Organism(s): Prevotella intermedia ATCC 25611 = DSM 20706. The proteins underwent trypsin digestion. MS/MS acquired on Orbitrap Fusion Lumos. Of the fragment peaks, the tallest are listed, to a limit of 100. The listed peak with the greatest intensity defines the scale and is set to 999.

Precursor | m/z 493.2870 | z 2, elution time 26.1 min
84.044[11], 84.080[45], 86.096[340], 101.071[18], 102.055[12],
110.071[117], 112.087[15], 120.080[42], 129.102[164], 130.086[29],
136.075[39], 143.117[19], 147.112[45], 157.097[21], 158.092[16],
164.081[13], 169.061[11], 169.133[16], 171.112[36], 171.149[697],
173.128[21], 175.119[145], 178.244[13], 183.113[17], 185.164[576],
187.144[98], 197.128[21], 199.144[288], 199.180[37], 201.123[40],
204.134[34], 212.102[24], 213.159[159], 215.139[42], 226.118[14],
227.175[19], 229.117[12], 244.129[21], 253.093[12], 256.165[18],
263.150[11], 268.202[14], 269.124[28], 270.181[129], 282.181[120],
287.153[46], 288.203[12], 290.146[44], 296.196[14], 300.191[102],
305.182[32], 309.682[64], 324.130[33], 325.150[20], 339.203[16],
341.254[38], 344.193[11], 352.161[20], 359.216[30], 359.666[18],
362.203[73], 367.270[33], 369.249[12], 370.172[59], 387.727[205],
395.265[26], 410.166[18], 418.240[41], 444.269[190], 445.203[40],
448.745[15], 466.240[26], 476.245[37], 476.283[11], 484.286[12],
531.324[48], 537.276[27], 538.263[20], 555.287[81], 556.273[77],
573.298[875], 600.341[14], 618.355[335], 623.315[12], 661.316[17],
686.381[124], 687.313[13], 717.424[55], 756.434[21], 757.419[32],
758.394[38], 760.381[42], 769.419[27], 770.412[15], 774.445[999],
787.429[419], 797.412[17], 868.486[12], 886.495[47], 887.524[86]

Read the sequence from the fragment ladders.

The precursor, m/z 493.2870 with charge state 2+, has neutral mass 984.559 Da.

y ladder as read from the C-terminus, with water plus a proton (19.018) as the base:
y1 147.112: +128.094 = K
y2 204.134: +57.022 = G
y3 305.182: +101.048 = T
y4 362.203: +57.021 = G
y5 476.245: +114.042 = N
y6 573.298: +97.053 = P
y7 686.381: +113.083 = L/I
y8 787.429: +101.048 = T
y9 886.495: +99.066 = V
MH+ exceeds the last y ion by 99.07, corresponding to V

The b series goes from the N-terminus, and its starting value is a proton (1.007):
b2 199.144: +198.137 = possibly V + V
b3 300.191: +101.047 = T

The matched sequence, VVTLPNGTGK, has a theoretical mass of 984.560 Da. The mass differences alone cannot distinguish L from I.

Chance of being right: 0.99
Peak identities:
573.30: y6
171.15: a2
787.43: y8
86.10: imm L/I
199.14: b2
129.10: y1-H2O
686.38: y7
282.18: b3-H2O
300.19: b3
187.14: int(TL-CO)
555.29: y6-H2O
556.27: y6-NH3
362.20: y4
370.17: int(PNGT)
886.50: y9
287.15: y6 2+
147.11: y1
84.08: imm K-NH3
215.14: int(TL)
201.12: int(VT)
476.25: y5
204.13: y2
305.18: y3
130.09: y1-NH3
269.12: int(PNG)
769.42: y8-H2O
395.27: b4-H2O
212.10: int(PN)
173.13: int(VT-CO)
197.13: int(TL-H2O)
183.11: int(VT-H2O)
484.29: precursor-H2O 2+
868.49: y9-H2O
344.19: y4-H2O